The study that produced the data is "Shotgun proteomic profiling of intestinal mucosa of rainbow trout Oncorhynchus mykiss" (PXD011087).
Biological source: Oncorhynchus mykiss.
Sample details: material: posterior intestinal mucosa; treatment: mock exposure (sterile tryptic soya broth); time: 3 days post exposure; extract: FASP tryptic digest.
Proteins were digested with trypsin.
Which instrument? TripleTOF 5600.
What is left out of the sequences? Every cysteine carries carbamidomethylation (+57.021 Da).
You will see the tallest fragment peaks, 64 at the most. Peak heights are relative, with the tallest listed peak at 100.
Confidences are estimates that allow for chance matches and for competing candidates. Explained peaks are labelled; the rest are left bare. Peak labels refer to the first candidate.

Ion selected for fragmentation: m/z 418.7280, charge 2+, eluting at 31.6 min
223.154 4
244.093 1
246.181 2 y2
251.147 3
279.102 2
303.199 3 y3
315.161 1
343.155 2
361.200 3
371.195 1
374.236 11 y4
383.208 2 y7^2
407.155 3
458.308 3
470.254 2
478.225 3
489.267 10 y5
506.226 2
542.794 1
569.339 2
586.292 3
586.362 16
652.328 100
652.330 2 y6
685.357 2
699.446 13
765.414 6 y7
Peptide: ALYDAGVK, secure
PTMs: none
Formula: C38H61N9O12
Calculated mass: 835.4440 Da
Mass error: -3.0 ppm
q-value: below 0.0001